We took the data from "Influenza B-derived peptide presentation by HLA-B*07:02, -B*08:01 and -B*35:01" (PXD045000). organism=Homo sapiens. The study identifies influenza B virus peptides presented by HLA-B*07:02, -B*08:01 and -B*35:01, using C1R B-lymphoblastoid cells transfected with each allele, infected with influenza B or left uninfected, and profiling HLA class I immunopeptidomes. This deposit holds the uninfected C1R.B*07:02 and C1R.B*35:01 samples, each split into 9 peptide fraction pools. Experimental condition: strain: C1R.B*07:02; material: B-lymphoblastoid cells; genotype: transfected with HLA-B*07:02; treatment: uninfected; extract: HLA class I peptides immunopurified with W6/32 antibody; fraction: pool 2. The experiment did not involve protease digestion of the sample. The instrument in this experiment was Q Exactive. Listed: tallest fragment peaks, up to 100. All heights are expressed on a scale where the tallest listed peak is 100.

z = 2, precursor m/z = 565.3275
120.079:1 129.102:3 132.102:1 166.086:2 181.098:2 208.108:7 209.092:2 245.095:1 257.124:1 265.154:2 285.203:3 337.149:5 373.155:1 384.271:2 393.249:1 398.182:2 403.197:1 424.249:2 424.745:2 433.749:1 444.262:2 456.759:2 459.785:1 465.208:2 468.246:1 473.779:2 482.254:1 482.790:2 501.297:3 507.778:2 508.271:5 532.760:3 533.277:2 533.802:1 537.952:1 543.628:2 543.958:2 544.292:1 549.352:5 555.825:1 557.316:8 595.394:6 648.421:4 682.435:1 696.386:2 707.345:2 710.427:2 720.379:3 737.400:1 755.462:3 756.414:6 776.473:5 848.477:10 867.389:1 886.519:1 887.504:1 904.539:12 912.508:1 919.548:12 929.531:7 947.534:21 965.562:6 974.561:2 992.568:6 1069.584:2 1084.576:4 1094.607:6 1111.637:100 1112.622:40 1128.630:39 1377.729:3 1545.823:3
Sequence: QPQQVRKVF
How sure: very high
PTMs: none | Molecular formula: C51H84N16O13 | Calculated monoisotopic mass: 1128.6404 Da | Error: +0.1 ppm | Share of listed intensity explained: 25% | Bond coverage: 8 of 8 | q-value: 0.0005 | Protein's organism: Homo sapiens | Measured neutral mass: 1128.640 Da
Annotated peaks:
y1+	166.086
y2+	265.154
y3+	393.249
y4+	549.352
y5+	648.421
y6+	776.473
y7+	904.539
y8++	501.297
b6+	737.400
b8++	482.790
y7-NH3+	887.504
y7-NH3++	444.262
b2-H2O+	208.108
b2-NH3+	209.092
b3-NH3+	337.149
b4-NH3+	465.208
b6-NH3+	720.379
b7-NH3+	848.477
b7-H2O++	424.249
b7-NH3++	424.745
b8-NH3+	947.534
b8-H2O++	473.779
internal VRK	384.271
imm F	120.079